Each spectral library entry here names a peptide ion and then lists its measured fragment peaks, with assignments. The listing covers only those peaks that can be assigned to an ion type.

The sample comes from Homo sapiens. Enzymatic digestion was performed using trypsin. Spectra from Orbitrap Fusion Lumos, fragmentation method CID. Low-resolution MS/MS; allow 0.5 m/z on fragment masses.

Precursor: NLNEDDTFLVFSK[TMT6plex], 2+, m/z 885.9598
[376.36,242] <y1>
[377.28,73] <y1 isotope>
[463.28,381] <y2>
[464.41,84] <y2 isotope>
[610.40,999] <y3>
[701.39,74] <b6>
[709.53,385] <y4>
[822.59,471] <y5>
[823.62,310] <y5 isotope>
[829.09,66] <y12++>
[932.51,94] <b8-NH3>
[949.54,97] <b8>
[969.65,109] <y6>
[1045.52,175] <b9-NH3>
[1046.58,94] <b9-NH3 isotope>
[1062.57,84] <b9>
[1144.54,156] <b10-NH3>
[1161.67,314] <b10>
[1291.66,131] <b11-NH3>
[1292.79,102] <b11-NH3 isotope>
[1378.72,65] <b12-NH3>
Confidence: firm, 99%

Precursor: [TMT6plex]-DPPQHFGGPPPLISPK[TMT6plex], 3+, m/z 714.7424
[345.24,263] <b1>
[376.33,133] <y1>
[402.75,120] <b5++>
[473.43,254] <y2>
[476.31,100] <b6++>
[504.76,107] <b7++>
[533.37,334] <b8++>
[539.44,558] <y8++ or b3>
[560.42,317] <y3>
[581.79,210] <b9++>
[630.40,102] <b10++>
[649.35,401] <b4-H2O>
[667.45,173] <b4>
[669.98,93] <y11++ or b11-H2O++>
[673.51,164] <y4>
[678.98,82] <b11++>
[735.54,194] <b12++>
[738.54,55] <y12++>
[792.06,287] <b13++>
[804.47,145] <b5>
[826.55,119] <b14-H2O++>
[883.70,999] <y6>
[899.71,494] <y15++>
[951.59,54] <b6>
[980.71,272] <y7>
[1008.59,53] <b7>
[1065.62,395] <b8>
[1077.71,134] <y8>
[1191.84,127] <y10>
Confidence: firm, 99%

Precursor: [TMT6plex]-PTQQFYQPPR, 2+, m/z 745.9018
[352.21,189] <y3-NH3>
[369.26,195] <y3>
[428.43,102] <b2>
[497.29,81] <y4>
[660.40,171] <y5>
[684.50,223] <b4>
[737.19,835] <precursor-H2O++>
[807.51,166] <y6>
[831.58,198] <b5>
[935.57,153] <y7>
[994.67,290] <b6>
[1063.61,88] <y8>
[1122.61,999] <b7>
[1164.71,133] <y9>
[1316.66,131] <b9>
Confidence: firm, 99%